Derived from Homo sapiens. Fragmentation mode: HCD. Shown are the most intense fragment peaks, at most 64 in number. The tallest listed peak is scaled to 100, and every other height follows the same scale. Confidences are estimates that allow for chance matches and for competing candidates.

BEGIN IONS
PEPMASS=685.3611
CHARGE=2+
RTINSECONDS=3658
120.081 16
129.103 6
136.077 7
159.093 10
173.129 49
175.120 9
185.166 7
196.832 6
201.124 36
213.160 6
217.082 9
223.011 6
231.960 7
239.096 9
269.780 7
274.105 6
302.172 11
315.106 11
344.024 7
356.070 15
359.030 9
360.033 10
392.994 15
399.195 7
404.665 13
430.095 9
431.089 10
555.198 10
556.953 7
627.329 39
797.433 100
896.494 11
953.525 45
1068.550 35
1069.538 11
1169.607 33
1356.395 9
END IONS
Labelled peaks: 175.120 -> y1 +R | 627.329 -> y5 | 797.433 -> y7 +GI | 953.525 -> y9 +GV | 1068.550 -> y10 +D | 1169.607 -> y11 +T | 201.124 -> b2 +SL | 302.172 -> b3 +T | 173.129 -> a2 | 217.082 -> int. TD | 274.105 -> int. TDG | 120.081 -> F immonium
Candidates, best first: {"SLTDGVGIFSFAR": "confident"}
Formula: C62H96N16O19 | Calculated monoisotopic mass: 1368.7038 Da | Mass error: +2.8 ppm | Intensity explained: 63% | Bond coverage: 6 of 12 | Protein's organism: Homo sapiens | Order taken from the database: S1-L2, G5-V6, G7-I8, F9-A12